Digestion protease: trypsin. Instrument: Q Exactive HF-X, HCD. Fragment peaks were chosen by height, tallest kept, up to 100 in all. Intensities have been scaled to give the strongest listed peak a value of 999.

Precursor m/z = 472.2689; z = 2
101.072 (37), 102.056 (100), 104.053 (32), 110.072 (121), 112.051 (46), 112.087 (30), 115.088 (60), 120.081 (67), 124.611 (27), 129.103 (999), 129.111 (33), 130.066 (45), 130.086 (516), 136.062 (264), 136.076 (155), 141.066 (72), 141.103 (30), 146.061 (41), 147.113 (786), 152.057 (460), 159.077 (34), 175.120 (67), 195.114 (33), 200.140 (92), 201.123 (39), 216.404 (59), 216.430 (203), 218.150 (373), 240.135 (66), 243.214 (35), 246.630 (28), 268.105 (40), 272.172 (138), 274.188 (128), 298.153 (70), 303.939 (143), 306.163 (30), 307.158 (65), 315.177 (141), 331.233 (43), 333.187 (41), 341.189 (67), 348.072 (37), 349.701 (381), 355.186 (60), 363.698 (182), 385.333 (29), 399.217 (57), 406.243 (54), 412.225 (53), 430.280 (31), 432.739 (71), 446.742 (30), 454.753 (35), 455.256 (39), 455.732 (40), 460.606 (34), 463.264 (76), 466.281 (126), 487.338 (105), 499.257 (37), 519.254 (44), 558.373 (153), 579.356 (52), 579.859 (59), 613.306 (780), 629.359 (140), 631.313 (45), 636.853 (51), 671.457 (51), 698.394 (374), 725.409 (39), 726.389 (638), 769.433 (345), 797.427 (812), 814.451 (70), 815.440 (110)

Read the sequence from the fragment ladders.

The neutral mass is 942.523 Da for the 2+ precursor at m/z 472.2689.

The y series is read from the C-terminus and starts from water plus a proton (19.018):
y1 147.113: +128.095 = K
y2 218.150: +71.037 = A
y3 331.233: +113.083 = L/I
y ion 629.359: +298.126 = an unassigned stretch
The gap from the last y ion to the whole peptide (MH+) is 314.17, which corresponds to possibly K + W

The b series goes from the N-terminus, and its starting value is a proton (1.007):
b2 159.077: +158.070 = possibly A + S, or G + T
b3 315.177: +156.100 = R
b4 412.225: +97.048 = P
b5 499.257: +87.032 = S
b6 613.306: +114.049 = N
b7 726.389: +113.083 = L/I
b8 797.427: +71.038 = A
Beyond the last b ion, up to the whole peptide (MH+, less water): 128.09 = K

Result: <158.070>RPSNLAK, incomplete where a mass is shown. Leu and Ile weigh the same, so both are written L.

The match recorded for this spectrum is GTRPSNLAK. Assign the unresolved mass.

Gap 158.070 -> GT (158.069)
Peptide mass: 942.525 Da (calculated).

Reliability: almost certain
Matched peaks:
ion	m/z
y1+	147.113
y2+	218.150
y3+	331.233
y6+	629.359
b2+	159.077
b3+	315.177
b4+	412.225
b5+	499.257
b6+	613.306
b6++	307.158
b7+	726.389
b7++	363.698
b8+	797.427
b8++	399.217
y1-H2O+	129.103
y1-NH3+	130.086
y2-H2O+	200.140
y2-NH3+	201.123
b2-H2O+	141.066
b3-NH3+	298.153
b7-NH3++	355.186
a7+	698.394
a8+	769.433
precursor-H2O++	463.264
immonium R-NH3	112.087